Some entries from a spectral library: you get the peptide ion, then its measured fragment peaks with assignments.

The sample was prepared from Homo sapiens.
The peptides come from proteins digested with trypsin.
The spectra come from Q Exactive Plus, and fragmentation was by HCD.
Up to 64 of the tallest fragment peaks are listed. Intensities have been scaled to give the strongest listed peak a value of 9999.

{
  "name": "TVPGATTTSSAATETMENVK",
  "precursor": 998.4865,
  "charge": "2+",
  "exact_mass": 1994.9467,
  "mz": [898.924,898.425,981.450,226.119,173.129,1368.629,1267.569,309.157,327.167,1470.672,1469.680,1268.595,1180.560,980.453,1022.483,889.925,155.082,1093.527,951.445,1570.739,889.424,721.356,880.417,360.225,1796.880,410.205,511.253,201.124,620.297,1795.834,850.396,1698.773,1130.575,489.268,392.192,867.913,946.423,756.369,230.112,1075.501,849.361,881.405,246.181,283.142,610.346,187.144,837.888,299.173,1670.824,399.443,935.480,714.077,338.184,428.215,173.094,465.223,159.685],
  "ab": [9999,8002,4572,3845,3452,3117,2993,2746,2727,2605,2451,2392,2312,2303,2174,1997,1977,1794,1755,1664,1639,1587,1535,1366,1250,1218,1120,1010,1009,992,983,918,863,814,741,687,680,676,676,669,662,660,557,550,548,548,547,546,536,532,525,506,495,471,468,449,447],
  "ann": ["y(18)++ isotope","y(18)++","","int. PGA","a(2)+","y(13)+","y(12)+","","int. PGAT","y(14)+ isotope","y(14)+","","y(11)+","","y(9)+","y(18)-NH3++","int. PG","y(10)+","y(8)+","y(15)+","y(18)-H2O++","y(6)+","","y(3)+","","","","b(2)+","y(5)+","y(18)+","y(7)+","y(17)+","","y(4)+","","","","","int. GAT","y(10)-H2O+","","","y(2)+","","","","","","","","","","","int. PGATT","int. AT","",""]
}
Certainty: 99%

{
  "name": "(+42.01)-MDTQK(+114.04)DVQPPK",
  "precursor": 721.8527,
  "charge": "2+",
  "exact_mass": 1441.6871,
  "mz": [341.219,244.165,174.058,187.144,925.515,265.118,586.316,170.093,683.376,585.301,215.139,189.088,289.086,237.124,704.326,218.096,942.421,452.254,428.185,302.117,252.180,671.781,261.155,270.146,341.167,230.114,199.071,658.326,217.082,246.091,372.122,665.329,878.421,203.103,1053.563,713.350,390.137,267.116,612.225,929.427,469.280,851.481,170.060,812.416,577.812,1213.441,724.364,657.345,664.827,790.401,1108.575,814.398,911.441,231.098,1157.541,1156.543,826.278,295.111,518.779,323.207,336.222,567.297,743.310,693.363],
  "ab": [9999,2456,1861,1765,1333,1172,1063,979,965,896,895,826,771,735,685,683,661,636,635,619,601,591,561,526,521,507,495,488,482,476,465,449,448,445,433,429,427,410,408,402,402,387,377,375,368,368,365,356,356,347,334,331,315,311,310,306,306,302,300,297,293,293,289,287],
  "ann": ["y(3)+","y(2)+","b(1)+","","y(7)+","","","","y(6)+","int. QK(+114.04)DV","","int. DT-CO","b(2)+","","","","","y(4)-NH3+","","","","","","","","int. TQ","int. DT-H2O","","int. DT","","b(3)-H2O+","","","","y(8)+","parent-NH3++","b(3)+","","","","y(4)+","","","","y(9)++","","","","","","","","","","","","","","y(8)-NH3++","y(3)-H2O+","","","b(5)-NH3+",""]
}
Certainty: 99%

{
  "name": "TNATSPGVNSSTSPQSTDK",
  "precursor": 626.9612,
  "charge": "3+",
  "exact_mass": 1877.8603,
  "mz": [675.335,216.098,187.109,313.188,950.449,863.398,721.327,1037.485,762.365,720.321,819.385,676.324,450.221,1063.475,287.136,338.167,171.078,161.093,1151.516,629.292,189.087,743.869,242.115,949.433,767.349,199.071,591.282,455.226,226.082,272.124,155.082,428.212,439.197,617.283,244.094,780.356,202.085,1132.502,608.288,545.250,694.322,254.151,475.209,173.130,864.423,270.109,226.119,478.180,307.984],
  "ab": [9999,8881,7768,7074,6821,6454,6435,5209,5205,5170,4043,3825,3518,2746,2710,2614,2585,2563,2311,2279,2273,2202,2157,2156,2093,2036,1992,1982,1977,1970,1907,1900,1899,1886,1822,1732,1727,1711,1681,1654,1576,1568,1550,1534,1533,1448,1438,1387,1335],
  "ann": ["y(6)+","b(2)+","","","y(9)+","y(8)+","","y(10)+","y(7)+","","","","y(4)+","","b(3)+","y(6)++","int. TS-H2O","int. TS-CO","y(11)+","b(7)+","int. TS","","int. SPG","","","b(2)-NH3+","","int. PGVNS","","","int. PG","","","y(12)-NH3++","","","","","","","y(14)-NH3++","int. PGV","b(5)+","","","b(3)-NH3+","int. PQ","",""]
}
Certainty: 99%